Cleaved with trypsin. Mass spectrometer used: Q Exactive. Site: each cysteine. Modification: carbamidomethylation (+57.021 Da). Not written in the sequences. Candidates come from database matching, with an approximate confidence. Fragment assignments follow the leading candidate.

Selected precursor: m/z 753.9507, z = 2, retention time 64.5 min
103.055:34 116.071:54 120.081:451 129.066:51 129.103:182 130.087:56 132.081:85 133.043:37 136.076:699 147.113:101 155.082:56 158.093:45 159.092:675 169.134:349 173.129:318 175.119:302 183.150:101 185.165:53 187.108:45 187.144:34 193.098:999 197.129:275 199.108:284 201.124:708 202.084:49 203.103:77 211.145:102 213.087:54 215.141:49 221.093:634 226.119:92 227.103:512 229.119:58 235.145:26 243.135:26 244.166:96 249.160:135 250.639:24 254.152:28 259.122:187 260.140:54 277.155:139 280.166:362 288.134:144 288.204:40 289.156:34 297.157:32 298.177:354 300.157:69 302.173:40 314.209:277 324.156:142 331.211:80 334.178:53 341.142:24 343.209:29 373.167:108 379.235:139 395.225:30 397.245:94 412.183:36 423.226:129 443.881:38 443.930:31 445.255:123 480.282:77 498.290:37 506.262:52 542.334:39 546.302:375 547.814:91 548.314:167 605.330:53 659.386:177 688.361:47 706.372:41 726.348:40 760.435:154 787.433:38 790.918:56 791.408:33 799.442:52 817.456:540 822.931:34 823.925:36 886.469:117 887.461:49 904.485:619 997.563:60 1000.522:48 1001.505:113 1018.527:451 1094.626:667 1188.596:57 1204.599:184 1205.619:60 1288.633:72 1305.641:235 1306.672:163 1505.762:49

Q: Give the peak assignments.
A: y1 +R at 175.119 | y2 +I at 288.204 | y6 at 688.361 | y7 +V at 787.433 | y9 +PL at 997.563 | y10 +P at 1094.626 | y10++ at 547.814 | b2 +TV at 201.124 | b3 +L at 314.209 | y1-NH3 at 158.093 | a2 at 173.129

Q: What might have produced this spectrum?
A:
1. TVLVPPLVAAEEIR: 0.99
Likely co-fragmented peptide: GYLPEPVTVTWNSGTLTNGVR, 3+, precursor 754.39. Ions: b2 at 221.093 | y3 at 331.211 | b3 at 334.178 | y4 at 445.255 | y5 at 546.302 | y6 at 659.386 | y7 at 760.435 | y8 at 817.456 | y9 at 904.485 | y10 at 1018.527